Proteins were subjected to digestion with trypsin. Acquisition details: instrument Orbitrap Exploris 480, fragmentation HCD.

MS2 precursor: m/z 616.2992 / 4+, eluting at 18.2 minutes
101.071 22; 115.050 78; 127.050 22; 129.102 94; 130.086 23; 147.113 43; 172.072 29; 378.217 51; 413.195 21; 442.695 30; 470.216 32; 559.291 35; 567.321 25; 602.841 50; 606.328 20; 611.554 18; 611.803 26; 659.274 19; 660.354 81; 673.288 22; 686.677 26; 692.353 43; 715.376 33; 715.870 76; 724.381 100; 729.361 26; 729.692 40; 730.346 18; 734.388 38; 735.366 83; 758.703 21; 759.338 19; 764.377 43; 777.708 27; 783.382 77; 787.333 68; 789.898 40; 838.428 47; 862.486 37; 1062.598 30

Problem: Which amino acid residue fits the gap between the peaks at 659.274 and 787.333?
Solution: Peak-to-peak difference 128.059; matches glutamine (Q), residue mass 128.059.

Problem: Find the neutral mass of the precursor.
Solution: Using (m/z − 1.00728) × 4, the mass is 2461.168 Da.

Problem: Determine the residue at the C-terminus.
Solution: K, lysine.

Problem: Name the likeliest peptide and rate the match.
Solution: GGGSEDRQPMQDAASLKQLDCKK (confidence 0.99)

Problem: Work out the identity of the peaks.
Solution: {"147.113": "y1", "378.217": "y3", "606.328": "y5", "734.388": "y6", "862.486": "y7", "1062.598": "y9", "567.321": "y10++", "602.841": "y11++", "660.354": "y12++", "724.381": "y13++", "789.898": "y14++", "838.428": "y15++", "559.291": "y15+++", "692.353": "y18+++", "735.366": "y19+++", "764.377": "y20+++", "783.382": "y21+++", "115.050": "b2", "172.072": "b3", "659.274": "b7", "787.333": "b8", "442.695": "b9++", "129.102": "y1-H2O", "130.086": "y1-NH3", "715.376": "y13-H2O++", "715.870": "y13-NH3++", "759.338": "a8", "611.803": "p-H2O++++", "101.071": "imm(Q)"}

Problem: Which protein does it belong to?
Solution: Uncharacterized protein (Amuc_1129, B2UR70), residues 174 to 196.

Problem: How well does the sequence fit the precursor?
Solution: Calc. m/z 616.2995, error -0.5 ppm.

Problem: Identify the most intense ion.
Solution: m/z 724.381 corresponds to y13++, i.e. the last 13 residues (QDAASLKQLDCKK), charge 2+.